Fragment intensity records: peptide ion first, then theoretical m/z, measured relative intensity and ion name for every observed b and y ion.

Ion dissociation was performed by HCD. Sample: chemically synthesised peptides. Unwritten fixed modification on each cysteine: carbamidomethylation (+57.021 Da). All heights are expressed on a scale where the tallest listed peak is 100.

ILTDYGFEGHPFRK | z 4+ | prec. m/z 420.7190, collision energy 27
147.113	17	y1
227.175	45	b2
274.171	11	y4^2
303.214	2	y2
328.223	7	b3
339.847	12	y8^3
342.701	14	y5^2
371.211	28	y6^2
435.733	74	y7^2
443.250	41	b4
450.282	3	y3
509.267	63	y8^2
537.778	93	y9^2
547.335	100	y4
606.313	6	b5
619.309	14	y10^2
663.335	4	b6
676.823	9	y11^2
684.394	3	y5
727.347	9	y12^2
741.415	17	y6
870.458	4	y7

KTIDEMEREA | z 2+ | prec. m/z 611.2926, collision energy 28
230.150	19	b2
343.234	7	b3
375.199	13	y3
458.261	23	b4
502.247	11	b8^2
504.241	10	y4
566.769	17	b9^2
587.304	5	b5
635.282	18	y5
718.344	3	b6
764.324	49	y6
847.387	3	b7
879.351	67	y7
992.435	84	y8
1093.483	100	y9

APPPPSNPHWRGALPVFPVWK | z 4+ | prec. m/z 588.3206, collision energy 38
147.113	43	y1
169.097	65	b2
265.160	8	y4^2
266.150	7	b3
333.192	100	y2
338.694	2	y5^2
432.261	6	y3
436.755	5	y7^2
529.313	64	y4
647.826	9	b12^2
663.360	14	y17^3
676.382	21	y5
683.344	3	b13^2
695.711	58	y18^3
728.062	8	y19^3
775.450	5	y6
845.472	13	y14^2
872.503	12	y7
994.536	24	y17^2
1043.063	13	y18^2

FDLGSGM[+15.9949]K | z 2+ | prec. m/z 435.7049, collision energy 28
147.113	34	y1
263.103	82	b2
304.657	6	y6^2
351.170	9	y3
438.202	20	y4
495.223	88	y5
608.307	100	y6
723.334	59	y7

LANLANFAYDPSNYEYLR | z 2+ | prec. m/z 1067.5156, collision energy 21
175.119	14	y1
288.203	7	y2
299.171	21	b3
412.255	12	b4
451.266	10	y3
483.293	23	b5
580.309	25	y4
597.336	13	b6
743.372	10	y5
744.404	21	b7
815.441	22	b8
918.434	8	y15^2
944.447	9	y7
975.455	9	y16^2
978.504	22	b9
1041.500	100	y8
1093.531	36	b10
1156.527	63	y9
1319.590	66	y10
1390.627	67	y11
1391.659	28	b13
1537.696	24	y12
1651.739	28	y13
1722.776	14	y14

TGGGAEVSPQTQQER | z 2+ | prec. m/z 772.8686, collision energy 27
159.076	1	b2
175.119	3	y1
216.098	1	b3
273.119	4	b4
304.162	3	y2
344.156	12	b5
432.220	6	y3
443.723	3	y7^2
473.199	20	b6
487.239	2	y8^2
536.773	1	y9^2
560.279	5	y4
572.267	22	b7
601.294	1	y10^2
636.813	1	y11^2
659.299	14	b8
661.326	8	y5
665.323	1	y12^2
693.834	2	y13^2
722.345	1	y14^2
756.352	1	b9
789.385	2	y6
884.411	2	b10
886.438	84	y7
973.470	100	y8
985.458	1	b11
1072.538	36	y9
1113.517	1	b12
1201.581	23	y10
1241.576	1	b13
1272.618	3	y11
1329.639	1	y12
1370.618	1	b14

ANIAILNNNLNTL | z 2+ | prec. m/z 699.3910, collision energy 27
132.102	10	y1
186.087	50	b2
233.150	41	y2
299.171	71	b3
347.193	12	y3
370.208	100	b4
460.277	3	y4
483.293	64	b5
574.320	3	y5
596.377	16	b6
688.362	5	y6
710.420	4	b7
802.405	13	y7
824.462	3	b8
915.489	27	y8
938.505	8	b9
1028.573	7	y9
1051.589	11	b10
1099.611	4	y10
1165.632	7	b11
1266.680	2	b12

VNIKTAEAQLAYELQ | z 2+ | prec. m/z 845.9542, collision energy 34
147.076	100	y1
214.119	36	b2
260.160	77	y2
327.203	13	b3
378.716	1	b7^2
389.203	4	y3
414.235	7	b8^2
455.298	4	b4
478.264	52	b9^2
534.806	33	b10^2
552.266	5	y4
556.345	9	b5
570.325	12	b11^2
623.304	1	y5
627.382	8	b6
651.856	1	b12^2
736.388	1	y6
739.398	2	y13^2
756.425	12	b7
796.420	2	y14^2
827.462	15	b8
955.521	49	b9
1068.605	11	b10
1139.642	20	b11
1302.705	3	b12
1431.748	5	b13

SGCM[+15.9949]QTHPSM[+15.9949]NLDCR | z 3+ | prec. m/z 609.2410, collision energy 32
145.061	22	b2
175.119	6	y1
305.091	26	b3
335.150	100	y2
450.177	17	y3
452.127	2	b4
504.716	51	y8^2
563.261	9	y4
573.245	14	y9^2
623.769	11	y10^2
677.304	16	y5
687.798	16	y11^2
761.316	41	y12^2
818.292	7	b7
824.339	12	y6
841.331	9	y13^2
869.842	4	y14^2
911.371	15	y7
1008.424	51	y8
1145.483	3	y9